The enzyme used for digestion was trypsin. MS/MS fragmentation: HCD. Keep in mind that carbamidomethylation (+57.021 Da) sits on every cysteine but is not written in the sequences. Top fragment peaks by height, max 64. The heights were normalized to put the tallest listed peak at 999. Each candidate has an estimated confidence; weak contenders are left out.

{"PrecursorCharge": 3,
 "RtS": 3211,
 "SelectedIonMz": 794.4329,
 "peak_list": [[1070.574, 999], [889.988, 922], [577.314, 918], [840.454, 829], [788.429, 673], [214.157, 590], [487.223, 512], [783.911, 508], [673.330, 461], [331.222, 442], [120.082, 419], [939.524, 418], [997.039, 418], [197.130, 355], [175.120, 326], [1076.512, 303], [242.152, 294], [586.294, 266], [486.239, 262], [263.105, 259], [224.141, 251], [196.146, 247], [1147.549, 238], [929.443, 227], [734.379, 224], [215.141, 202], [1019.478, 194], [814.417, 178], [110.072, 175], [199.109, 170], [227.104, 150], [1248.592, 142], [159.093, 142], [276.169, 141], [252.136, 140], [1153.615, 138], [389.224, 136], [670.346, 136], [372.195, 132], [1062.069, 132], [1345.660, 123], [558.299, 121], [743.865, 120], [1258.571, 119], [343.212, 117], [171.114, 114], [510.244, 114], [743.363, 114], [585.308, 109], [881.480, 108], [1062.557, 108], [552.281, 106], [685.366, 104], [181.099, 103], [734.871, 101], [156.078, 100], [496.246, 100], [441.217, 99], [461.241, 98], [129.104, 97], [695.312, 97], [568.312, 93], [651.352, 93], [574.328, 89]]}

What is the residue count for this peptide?
It has 20 residues.

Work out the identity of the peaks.
m/z 175.12: y1
m/z 331.22: y2
m/z 1153.62: y9
m/z 577.31: y9²⁺
m/z 670.35: y11²⁺
m/z 734.38: y12²⁺
m/z 783.91: y13²⁺
m/z 840.45: y14²⁺
m/z 889.99: y15²⁺
m/z 939.52: y16²⁺
m/z 997.04: y17²⁺
m/z 1070.57: y18²⁺
m/z 242.15: b2
m/z 389.22: b3
m/z 568.31: y9-H2O²⁺
m/z 881.48: y15-NH3²⁺
m/z 224.14: b2-H2O
m/z 372.20: b3-NH3
m/z 486.24: b4-H2O
m/z 487.22: b4-NH3
m/z 585.31: b5-H2O
m/z 586.29: b5-NH3
m/z 685.37: b6-NH3
m/z 214.16: a2
m/z 788.43: precursor-H2O³⁺
m/z 263.11: internal FD
m/z 461.24: internal FDVV
m/z 695.31: internal PSFFTD
m/z 120.08: immonium F

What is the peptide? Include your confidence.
{"QLFDVVIVQADKPSFFTDRR": "99%"}

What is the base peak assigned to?
The annotation at m/z 1070.574 is y18²⁺, which stands for the last 18 residues (FDVVIVQADKPSFFTDRR), charge 2+.

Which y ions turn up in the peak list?
y1, y2, y9, y11, y12, y13, y14, y15, y16, y17 and y18.

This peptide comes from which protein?
5'-nucleotidase domain-containing protein 2 (NT5DC2, Q9H857), residues 289 to 308.

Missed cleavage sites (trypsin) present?
1, after R19.